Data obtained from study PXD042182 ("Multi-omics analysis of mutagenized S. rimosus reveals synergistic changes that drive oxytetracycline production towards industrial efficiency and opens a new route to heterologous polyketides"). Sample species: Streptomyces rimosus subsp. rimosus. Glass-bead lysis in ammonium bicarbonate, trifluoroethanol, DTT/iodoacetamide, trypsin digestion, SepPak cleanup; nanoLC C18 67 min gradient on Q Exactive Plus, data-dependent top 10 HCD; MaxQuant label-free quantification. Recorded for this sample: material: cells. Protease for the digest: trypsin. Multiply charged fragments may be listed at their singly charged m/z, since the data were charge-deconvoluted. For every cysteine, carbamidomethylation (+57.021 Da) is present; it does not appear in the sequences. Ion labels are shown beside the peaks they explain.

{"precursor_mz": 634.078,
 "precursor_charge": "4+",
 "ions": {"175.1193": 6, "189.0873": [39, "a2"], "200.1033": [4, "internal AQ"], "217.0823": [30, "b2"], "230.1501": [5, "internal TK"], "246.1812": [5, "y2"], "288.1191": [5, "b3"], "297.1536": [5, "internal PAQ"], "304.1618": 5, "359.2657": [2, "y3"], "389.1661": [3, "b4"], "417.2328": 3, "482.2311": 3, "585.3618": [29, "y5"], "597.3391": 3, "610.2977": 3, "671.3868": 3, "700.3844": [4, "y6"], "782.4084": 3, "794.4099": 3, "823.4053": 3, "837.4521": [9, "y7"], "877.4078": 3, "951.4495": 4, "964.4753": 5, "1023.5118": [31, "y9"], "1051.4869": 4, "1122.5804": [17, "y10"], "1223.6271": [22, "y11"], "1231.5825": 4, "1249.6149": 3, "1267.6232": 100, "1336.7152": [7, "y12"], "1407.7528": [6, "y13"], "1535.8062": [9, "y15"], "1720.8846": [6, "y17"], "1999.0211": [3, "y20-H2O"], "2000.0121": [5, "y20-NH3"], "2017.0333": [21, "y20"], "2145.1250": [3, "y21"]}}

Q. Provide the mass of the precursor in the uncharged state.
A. First m/z − 1.00728, then × 4: 2532.283 Da.

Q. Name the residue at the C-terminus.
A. Lysine (K).

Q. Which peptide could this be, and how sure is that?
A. SEATKPAQGQGAALTVGEHDPELVK (confidence 99%)

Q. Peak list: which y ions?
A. y2, y3, y5, y6, y7, y9, y10, y11, y12, y13, y15, y17, y20 and y21.